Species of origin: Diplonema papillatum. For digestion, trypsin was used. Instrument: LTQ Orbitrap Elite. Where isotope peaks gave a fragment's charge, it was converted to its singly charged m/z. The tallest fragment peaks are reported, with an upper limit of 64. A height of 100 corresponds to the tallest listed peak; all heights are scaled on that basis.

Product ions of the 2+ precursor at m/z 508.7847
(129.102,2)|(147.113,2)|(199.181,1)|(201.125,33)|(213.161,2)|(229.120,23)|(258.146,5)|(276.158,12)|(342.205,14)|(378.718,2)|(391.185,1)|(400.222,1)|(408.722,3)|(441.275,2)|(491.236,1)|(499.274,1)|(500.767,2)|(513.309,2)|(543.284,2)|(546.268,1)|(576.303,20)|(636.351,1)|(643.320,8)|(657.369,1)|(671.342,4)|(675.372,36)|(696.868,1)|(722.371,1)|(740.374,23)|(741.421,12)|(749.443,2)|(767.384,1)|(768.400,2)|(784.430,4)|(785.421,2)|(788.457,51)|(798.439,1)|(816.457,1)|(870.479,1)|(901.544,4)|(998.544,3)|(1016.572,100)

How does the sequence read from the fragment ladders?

The precursor ion at m/z 508.7847 carries charge 2+, so its neutral mass is 1015.555 Da.

With water plus a proton (19.018) as the starting point, the y ladder from the C-terminus reads:
y1 147.113: +128.095 = K
y2 276.158: +129.045 = E
y3 391.185: +115.027 = D
y5 576.303: +185.118 = a gap (could be G + K, in either order)
y6 675.372: +99.069 = V
y7 788.457: +113.085 = L/I
y8 901.544: +113.087 = L/I
Step from the last y ion to MH+: 115.02 = D

b-ion ladder, read starting at the N-terminus, from a single proton (1.007):
b2 229.120: +228.113 = a gap (could be D + L/I, or E + V, or M + P, in either order)
b3 342.205: +113.085 = L/I
b4 441.275: +99.070 = V
b(n) 741.421: +300.146 = an unread stretch
From the last b ion to the whole peptide (MH+, less water): 257.13 = a gap (could be A + W, or E + K, or R + T, in either order)

Result: DLLV[185.118 Da]DEK, incomplete where a mass is shown. Any L could be I.

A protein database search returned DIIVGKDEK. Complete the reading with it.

- GK: calculated 185.116, observed 185.118
The peptide's calculated mass is 1015.555 Da.

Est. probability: 99%
Ions assigned:
m/z 147.113: y1
m/z 276.158: y2
m/z 391.185: y3
m/z 576.303: y5
m/z 675.372: y6
m/z 788.457: y7
m/z 901.544: y8
m/z 229.120: b2
m/z 342.205: b3
m/z 441.275: b4
m/z 741.421: b7
m/z 129.102: y1-H2O
m/z 258.146: y2-H2O
m/z 201.125: a2
m/z 1016.572: prec
m/z 213.161: int IV
m/z 400.222: int VGKD